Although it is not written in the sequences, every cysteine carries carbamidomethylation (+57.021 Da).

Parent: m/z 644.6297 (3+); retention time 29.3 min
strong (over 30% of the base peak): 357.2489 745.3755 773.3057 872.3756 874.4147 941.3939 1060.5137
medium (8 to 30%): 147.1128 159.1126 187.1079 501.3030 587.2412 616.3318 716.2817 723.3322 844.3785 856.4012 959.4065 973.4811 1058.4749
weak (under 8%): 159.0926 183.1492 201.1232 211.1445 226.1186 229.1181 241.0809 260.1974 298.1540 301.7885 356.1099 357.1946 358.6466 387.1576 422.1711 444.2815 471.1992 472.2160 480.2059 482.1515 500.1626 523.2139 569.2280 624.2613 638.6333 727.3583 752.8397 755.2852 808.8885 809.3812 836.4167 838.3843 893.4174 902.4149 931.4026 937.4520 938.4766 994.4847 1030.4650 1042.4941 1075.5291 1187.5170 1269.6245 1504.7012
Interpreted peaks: {"y1": 147.1128, "y2": 260.1974, "y3": 357.2489, "y4": 444.2815, "y5": 501.3030, "y6": 616.3318, "y7": 745.3755, "y8": 874.4147, "y9": 973.4811, "y10": 1060.5137, "b4": 472.2160, "b5": 587.2412, "b6": 716.2817, "b6 2+": 358.6466, "b7": 773.3057, "b7 2+": 387.1576, "b8": 872.3756, "b9": 959.4065, "b9 2+": 480.2059, "b10": 1058.4749, "b11": 1187.5170, "y7-H2O": 727.3583, "y8-H2O": 856.4012, "y10-H2O": 1042.4941, "b5-H2O": 569.2280, "b9-H2O": 941.3939, "b9-H2O 2+": 471.1992, "a8": 844.3785, "precursor-H2O 3+": 638.6333, "internal VS-CO": 159.1126, "internal PL-CO": 183.1492, "internal VS": 187.1079, "internal VE-CO": 201.1232, "internal PL": 211.1445, "internal VE": 229.1181}
Peptide call: RAEDDEGVSVEEDGSPLK - 0.99
Formula: C78H126N22O35
Calculated monoisotopic mass: 1930.8756 Da
Precursor mass error: -4.3 ppm
Share of listed intensity explained: 85%
Bonds covered: 14 of 17
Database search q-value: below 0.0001
Organism: Sordaria macrospora
Residues whose order the peaks leave open: R1-D4

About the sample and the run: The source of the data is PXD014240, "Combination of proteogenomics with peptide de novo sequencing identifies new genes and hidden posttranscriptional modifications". Organism(s): Sordaria macrospora. Experimental condition: strain: R19027 (wild type); genotype: wild type; genome: PRJNA391581; material: mycelium; time: 7 days; medium: BMM liquid medium; method: trypsin digestion, pH 8. Proteolytic enzyme: trypsin.